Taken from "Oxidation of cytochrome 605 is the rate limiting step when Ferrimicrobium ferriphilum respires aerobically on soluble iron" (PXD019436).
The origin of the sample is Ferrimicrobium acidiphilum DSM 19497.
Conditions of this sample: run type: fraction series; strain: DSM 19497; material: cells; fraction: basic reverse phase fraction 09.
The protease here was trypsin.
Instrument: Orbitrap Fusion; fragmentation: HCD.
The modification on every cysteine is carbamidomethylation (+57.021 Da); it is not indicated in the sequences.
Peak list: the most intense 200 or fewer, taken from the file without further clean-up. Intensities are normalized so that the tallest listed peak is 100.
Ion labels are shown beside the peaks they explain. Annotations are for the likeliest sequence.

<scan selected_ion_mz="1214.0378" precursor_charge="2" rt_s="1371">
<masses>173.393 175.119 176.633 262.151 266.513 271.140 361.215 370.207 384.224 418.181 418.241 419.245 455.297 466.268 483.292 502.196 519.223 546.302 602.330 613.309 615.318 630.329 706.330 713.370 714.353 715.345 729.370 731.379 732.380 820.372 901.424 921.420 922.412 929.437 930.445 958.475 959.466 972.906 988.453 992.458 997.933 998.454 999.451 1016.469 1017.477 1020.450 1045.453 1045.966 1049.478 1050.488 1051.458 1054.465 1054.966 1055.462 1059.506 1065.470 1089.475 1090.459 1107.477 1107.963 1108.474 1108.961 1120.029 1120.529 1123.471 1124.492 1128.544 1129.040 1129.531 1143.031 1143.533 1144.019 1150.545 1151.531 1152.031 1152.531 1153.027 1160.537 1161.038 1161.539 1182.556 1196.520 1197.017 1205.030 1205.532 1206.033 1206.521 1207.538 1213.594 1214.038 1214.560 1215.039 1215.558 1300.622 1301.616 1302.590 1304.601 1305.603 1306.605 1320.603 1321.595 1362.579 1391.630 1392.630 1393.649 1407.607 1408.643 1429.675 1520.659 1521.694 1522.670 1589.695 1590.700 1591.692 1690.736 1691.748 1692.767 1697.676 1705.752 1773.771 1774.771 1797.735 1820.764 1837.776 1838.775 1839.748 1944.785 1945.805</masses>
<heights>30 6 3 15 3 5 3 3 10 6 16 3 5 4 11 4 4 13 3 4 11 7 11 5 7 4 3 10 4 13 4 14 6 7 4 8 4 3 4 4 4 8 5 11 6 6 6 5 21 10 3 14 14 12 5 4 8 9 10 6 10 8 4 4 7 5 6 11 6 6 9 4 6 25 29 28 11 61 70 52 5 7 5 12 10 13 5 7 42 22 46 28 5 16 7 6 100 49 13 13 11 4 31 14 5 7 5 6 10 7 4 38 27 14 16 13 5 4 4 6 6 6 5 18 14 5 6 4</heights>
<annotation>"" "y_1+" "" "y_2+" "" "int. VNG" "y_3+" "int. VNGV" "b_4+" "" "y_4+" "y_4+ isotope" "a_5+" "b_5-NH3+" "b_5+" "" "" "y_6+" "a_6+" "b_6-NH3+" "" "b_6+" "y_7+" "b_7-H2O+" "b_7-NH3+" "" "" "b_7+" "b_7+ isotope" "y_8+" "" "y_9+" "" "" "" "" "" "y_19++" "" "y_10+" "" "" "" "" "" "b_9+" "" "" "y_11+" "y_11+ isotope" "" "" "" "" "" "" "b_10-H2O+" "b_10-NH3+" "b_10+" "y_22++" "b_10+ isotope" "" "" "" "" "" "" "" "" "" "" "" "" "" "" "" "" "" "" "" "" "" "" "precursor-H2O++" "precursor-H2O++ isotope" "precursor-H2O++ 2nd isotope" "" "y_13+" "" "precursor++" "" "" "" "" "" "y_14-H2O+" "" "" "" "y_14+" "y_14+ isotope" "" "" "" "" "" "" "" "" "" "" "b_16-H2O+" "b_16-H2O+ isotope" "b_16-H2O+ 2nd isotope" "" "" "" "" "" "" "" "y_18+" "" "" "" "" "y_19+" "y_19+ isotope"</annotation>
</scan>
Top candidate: LVNGVM[+15.9949]TCESP[+15.9949]GTGATNCGAGVSR (more likely than not, 75%); alternatively another sequence or form (less likely, 25%)
Measured neutral mass: 2426.061 Da